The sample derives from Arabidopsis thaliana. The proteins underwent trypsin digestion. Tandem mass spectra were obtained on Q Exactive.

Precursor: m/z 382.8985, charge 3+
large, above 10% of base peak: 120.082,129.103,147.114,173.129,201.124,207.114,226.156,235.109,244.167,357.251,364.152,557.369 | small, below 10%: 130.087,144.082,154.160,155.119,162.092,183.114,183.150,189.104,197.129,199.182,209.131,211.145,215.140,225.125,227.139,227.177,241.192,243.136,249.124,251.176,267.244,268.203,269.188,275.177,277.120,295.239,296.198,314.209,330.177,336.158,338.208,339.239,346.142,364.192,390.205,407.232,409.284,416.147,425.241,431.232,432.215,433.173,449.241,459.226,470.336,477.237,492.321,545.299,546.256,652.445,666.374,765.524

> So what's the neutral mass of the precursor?
Result 1145.674 Da; calc: (m/z − 1.00728) × 3.

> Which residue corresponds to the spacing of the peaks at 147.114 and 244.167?
The difference is 97.053, which corresponds to proline (P), residue mass 97.053.

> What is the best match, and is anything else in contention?
SFELLSLLPK (near certain)

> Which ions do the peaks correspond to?
y1 +K at 147.114; y2 +P at 244.167; y3 +L at 357.251; y4 +L at 470.336; y5 +S at 557.369; b2 +SF at 235.109; b3 +E at 364.152; b4 +L at 477.237; y1-H2O at 129.103; y1-NH3 at 130.087; y2-H2O at 226.156; y2-NH3 at 227.139; y3-H2O at 339.239; y6-H2O at 652.445; y7-H2O at 765.524; b3-H2O at 346.142; b4-H2O at 459.226; a2 at 207.114; a3 at 336.158; a4 at 449.241; int. LS-CO at 173.129; int. LS-H2O at 183.114; int. LP-CO at 183.150; int. LL-CO at 199.182; int. LS at 201.124; int. LP at 211.145; int. EL-CO at 215.140; int. EL-H2O at 225.125; int. LL at 227.177; int. EL at 243.136; int. FE-CO at 249.124; int. FE at 277.120; int. LLS-H2O at 296.198; int. LLS at 314.209; int. FEL at 390.205; imm F at 120.082

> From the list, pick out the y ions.
y1, y2, y3, y4 and y5.

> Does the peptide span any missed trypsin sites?
Zero.

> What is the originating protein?
5-methyltetrahydropteroyltriglutamate--homocysteine methyltransferase 1 (MS1, O50008), residues 174 to 183 (not unique: other genes encoding it, 1).

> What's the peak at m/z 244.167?
mz=244.167; ion=y2; description=the last 2 residues (PK), charge 1+